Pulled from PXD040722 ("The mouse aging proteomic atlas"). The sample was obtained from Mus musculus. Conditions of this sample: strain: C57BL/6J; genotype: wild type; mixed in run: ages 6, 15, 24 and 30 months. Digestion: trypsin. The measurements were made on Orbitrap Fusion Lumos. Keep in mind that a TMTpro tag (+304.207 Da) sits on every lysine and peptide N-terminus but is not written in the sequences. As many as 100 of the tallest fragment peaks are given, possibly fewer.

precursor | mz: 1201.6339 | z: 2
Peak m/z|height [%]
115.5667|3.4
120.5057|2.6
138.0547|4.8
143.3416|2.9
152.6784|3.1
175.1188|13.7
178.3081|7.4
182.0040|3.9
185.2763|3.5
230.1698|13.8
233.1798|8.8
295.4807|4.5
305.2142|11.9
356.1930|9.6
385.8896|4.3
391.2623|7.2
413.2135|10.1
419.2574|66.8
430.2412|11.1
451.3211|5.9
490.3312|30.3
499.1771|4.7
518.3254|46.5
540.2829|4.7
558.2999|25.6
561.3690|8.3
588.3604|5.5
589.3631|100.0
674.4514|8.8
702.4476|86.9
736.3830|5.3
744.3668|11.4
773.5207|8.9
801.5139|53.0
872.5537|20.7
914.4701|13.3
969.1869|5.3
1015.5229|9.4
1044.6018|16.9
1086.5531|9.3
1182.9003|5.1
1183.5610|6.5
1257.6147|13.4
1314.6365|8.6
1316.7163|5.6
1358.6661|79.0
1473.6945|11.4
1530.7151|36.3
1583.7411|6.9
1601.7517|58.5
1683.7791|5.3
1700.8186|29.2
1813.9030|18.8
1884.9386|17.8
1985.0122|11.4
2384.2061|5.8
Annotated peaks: 175.1188 (y1), 305.2142 (cleaved tag), 356.1930 (y3-17), 391.2623 (a1), 413.2135 (y4-17), 419.2574 (b1), 430.2412 (y4), 490.3312 (a2), 518.3254 (b2), 558.2999 (y5), 561.3690 (a3), 589.3631 (b3), 674.4514 (a4), 702.4476 (b4), 744.3668 (y7), 773.5207 (a5), 801.5139 (b5), 872.5537 (b6), 914.4701 (y9), 1015.5229 (y10), 1044.6018 (b8), 1086.5531 (y11), 1183.5610 (y12-17), 1257.6147 (y13), 1316.7163 (b11), 1358.6661 (y14), 1473.6945 (y15), 1530.7151 (y16), 1583.7411 (y17-18), 1601.7517 (y17), 1683.7791 (y18-17), 1700.8186 (y18), 1813.9030 (y19), 1884.9386 (y20)
Interpretation: NVALVAGDTGNATGLGEQGPTR
Confidence in the match: 0.99
Next best: -
Modified residues: only the fixed ones; Elemental formula: C94[13C]7H169N29[15N]2O36; Error: +0.4 ppm; Explained intensity: 87%; Cleavages seen: 16 of 21; Order not shown by the fragments: G10-N11, G14-L15, G16-E17, G19-T21